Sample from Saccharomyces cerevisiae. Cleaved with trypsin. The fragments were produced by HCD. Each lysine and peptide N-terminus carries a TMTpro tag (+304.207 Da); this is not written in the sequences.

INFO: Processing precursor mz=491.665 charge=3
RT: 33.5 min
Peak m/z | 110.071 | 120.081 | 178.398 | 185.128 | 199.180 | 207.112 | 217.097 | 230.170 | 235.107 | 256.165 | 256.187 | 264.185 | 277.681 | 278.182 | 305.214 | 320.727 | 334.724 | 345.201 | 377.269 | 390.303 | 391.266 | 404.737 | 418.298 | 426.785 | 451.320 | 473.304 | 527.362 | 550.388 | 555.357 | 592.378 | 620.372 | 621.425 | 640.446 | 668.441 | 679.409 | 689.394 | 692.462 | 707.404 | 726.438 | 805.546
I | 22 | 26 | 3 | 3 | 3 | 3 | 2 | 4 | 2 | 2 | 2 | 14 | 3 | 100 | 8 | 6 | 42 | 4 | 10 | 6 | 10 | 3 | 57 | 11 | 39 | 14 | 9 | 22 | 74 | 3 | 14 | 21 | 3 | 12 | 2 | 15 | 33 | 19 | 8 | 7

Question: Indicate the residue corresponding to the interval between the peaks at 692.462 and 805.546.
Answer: A gap of 113.084 fits leucine or isoleucine (L/I), residue mass 113.084.

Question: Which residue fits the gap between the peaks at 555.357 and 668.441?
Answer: Peak-to-peak difference 113.084; matches leucine or isoleucine (L/I), residue mass 113.084.

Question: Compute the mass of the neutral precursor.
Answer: From (m/z − 1.00728) × 3 we get 1471.973 Da.

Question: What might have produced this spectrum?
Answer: {"IHLIAAVK": "almost certain, 99%"}

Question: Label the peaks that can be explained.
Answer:
110.071 immonium H
185.128 internal-IA
256.165 internal-IAA
278.182 b2++
305.214 intact tag
334.724 b3++
390.303 a1+
391.266 b4++
418.298 b1+
426.785 b5++
451.320 y1+
527.362 a2+
550.388 y2+
555.357 b2+
621.425 y3+
640.446 a3+
668.441 b3+
692.462 y4+
805.546 y5+